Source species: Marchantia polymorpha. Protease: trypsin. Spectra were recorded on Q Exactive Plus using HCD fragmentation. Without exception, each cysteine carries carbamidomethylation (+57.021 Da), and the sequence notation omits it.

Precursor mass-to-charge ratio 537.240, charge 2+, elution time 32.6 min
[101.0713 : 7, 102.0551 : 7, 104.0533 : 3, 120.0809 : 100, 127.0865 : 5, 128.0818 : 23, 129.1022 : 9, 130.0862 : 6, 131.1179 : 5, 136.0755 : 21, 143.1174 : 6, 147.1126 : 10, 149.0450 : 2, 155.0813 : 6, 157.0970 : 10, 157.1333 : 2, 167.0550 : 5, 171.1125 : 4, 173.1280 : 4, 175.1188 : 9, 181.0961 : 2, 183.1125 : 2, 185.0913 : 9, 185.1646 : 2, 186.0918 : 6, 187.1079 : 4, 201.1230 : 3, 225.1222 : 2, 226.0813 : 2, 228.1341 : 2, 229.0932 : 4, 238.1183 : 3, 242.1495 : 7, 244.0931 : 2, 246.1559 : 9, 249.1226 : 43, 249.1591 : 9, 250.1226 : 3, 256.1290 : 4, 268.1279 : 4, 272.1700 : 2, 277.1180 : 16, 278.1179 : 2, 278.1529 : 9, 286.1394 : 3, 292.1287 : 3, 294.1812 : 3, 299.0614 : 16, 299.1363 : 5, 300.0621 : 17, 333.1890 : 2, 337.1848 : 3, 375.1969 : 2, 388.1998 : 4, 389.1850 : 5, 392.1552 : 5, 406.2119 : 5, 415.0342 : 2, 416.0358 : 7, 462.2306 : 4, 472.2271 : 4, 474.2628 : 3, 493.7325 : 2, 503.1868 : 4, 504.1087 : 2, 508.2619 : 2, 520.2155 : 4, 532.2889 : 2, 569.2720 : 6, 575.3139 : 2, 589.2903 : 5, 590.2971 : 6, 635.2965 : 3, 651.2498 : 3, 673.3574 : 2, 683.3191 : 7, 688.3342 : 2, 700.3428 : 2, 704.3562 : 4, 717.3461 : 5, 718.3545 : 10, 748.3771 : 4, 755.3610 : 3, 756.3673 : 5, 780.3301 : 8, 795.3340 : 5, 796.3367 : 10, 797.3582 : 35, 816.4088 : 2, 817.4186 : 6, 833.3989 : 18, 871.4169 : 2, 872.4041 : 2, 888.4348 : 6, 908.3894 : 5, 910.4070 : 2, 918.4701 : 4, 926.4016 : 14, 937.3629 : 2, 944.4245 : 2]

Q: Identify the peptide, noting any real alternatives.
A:
- FENNYQMK [99%]

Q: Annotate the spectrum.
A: 101.0713 (immonium Q), 102.0551 (immonium E), 104.0533 (immonium M), 120.0809 (immonium F), 129.1022 (y1-H2O+), 130.0862 (y1-NH3+), 136.0755 (immonium Y), 147.1126 (y1+), 226.0813 (int. EN-H2O), 229.0932 (int. NN), 244.0931 (int. EN), 249.1226 (a2+), 277.1180 (b2+), 278.1529 (y2+), 292.1287 (int. YQ), 388.1998 (y3-H2O+), 389.1850 (y3-NH3+), 392.1552 (int. NNY), 406.2119 (y3+), 520.2155 (int. NNYQ), 569.2720 (y4+), 683.3191 (y5+), 780.3301 (y6-NH3+), 797.3582 (y6+), 908.3894 (y7-H2O+), 926.4016 (y7+)
Probably co-isolated: LQEELESAR (2+, m/z 537.78): 175.1188 (y1+), 242.1495 (b2+), 246.1559 (y2+), 333.1890 (y3+), 462.2306 (y4+), 575.3139 (y5+), 704.3562 (y6+), 833.3989 (y7+)